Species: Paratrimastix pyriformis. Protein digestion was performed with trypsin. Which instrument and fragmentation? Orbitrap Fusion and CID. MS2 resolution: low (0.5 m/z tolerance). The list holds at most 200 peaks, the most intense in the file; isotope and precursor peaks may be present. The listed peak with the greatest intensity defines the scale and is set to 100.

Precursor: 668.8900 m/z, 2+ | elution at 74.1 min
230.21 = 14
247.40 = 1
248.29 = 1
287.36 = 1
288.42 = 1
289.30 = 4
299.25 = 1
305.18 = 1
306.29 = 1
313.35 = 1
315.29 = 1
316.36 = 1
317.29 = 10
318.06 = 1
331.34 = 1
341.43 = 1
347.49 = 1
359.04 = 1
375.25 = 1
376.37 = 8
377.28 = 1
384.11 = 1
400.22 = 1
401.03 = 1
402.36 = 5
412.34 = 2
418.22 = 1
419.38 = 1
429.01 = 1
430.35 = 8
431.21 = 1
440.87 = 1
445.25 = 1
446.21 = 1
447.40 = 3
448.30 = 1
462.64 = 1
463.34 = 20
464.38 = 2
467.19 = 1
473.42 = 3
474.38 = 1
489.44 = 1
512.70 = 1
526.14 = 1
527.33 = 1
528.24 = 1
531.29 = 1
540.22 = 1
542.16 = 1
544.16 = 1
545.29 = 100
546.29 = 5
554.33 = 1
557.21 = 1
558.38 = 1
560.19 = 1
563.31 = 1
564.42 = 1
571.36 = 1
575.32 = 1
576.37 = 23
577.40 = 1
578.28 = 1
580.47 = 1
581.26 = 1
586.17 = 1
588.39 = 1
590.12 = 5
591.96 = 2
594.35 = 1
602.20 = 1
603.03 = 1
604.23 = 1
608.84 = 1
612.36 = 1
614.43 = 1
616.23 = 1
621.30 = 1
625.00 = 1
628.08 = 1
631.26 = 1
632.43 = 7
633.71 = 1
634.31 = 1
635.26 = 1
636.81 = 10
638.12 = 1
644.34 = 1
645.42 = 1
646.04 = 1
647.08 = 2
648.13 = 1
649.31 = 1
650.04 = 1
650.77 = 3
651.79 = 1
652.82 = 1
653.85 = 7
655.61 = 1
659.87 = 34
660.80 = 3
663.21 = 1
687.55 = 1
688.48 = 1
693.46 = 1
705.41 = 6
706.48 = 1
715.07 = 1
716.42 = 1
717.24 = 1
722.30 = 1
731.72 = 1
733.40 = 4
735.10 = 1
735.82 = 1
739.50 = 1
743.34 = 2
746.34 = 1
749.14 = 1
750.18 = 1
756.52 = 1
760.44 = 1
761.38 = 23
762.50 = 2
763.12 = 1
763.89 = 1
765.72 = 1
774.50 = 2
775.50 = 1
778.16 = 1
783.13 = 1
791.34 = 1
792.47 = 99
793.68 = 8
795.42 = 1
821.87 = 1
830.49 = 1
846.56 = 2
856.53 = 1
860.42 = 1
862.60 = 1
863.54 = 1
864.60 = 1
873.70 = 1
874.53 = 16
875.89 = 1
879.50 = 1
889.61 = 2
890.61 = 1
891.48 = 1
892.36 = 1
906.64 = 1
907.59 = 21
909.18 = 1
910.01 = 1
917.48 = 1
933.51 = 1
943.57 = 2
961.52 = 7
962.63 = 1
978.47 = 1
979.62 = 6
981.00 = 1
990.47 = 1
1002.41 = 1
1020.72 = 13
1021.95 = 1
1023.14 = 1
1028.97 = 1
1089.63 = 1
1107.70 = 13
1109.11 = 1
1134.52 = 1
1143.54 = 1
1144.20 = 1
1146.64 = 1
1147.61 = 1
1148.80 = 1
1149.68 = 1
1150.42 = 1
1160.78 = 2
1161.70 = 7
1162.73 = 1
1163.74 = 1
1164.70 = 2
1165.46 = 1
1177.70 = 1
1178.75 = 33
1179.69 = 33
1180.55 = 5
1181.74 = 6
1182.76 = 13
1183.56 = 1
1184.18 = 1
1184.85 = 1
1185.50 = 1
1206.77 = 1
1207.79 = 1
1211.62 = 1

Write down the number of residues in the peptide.
Its length is 8 residues.

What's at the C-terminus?
Lysine, symbol K.

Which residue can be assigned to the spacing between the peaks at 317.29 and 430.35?
The spacing comes out at 113.06. That corresponds to leucine or isoleucine (L/I), residue mass 113.08.

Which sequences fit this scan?
1. (+229.16)-SIDSEISK(+229.16), probability 0.99

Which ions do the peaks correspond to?
289.30 (a1), 317.29 (b1), 376.37 (y1), 377.28 (y1 13C), 402.36 (a2), 412.34 (b2-H2O), 430.35 (b2), 431.21 (b2 13C), 463.34 (y2), 464.38 (y2 13C), 545.29 (b3), 546.29 (b3 13C), 576.37 (y3), 577.40 (y3 13C), 632.43 (b4), 659.87 (prec-H2O++), 705.41 (y4), 706.48 (y4 13C), 733.40 (a5), 743.34 (b5-H2O), 761.38 (b5), 762.50 (b5 13C), 774.50 (y5-H2O), 775.50 (y5-H2O 13C), 792.47 (y5), 846.56 (a6), 874.53 (b6), 907.59 (y6), 961.52 (b7), 962.63 (b7 13C), 1020.72 (y7)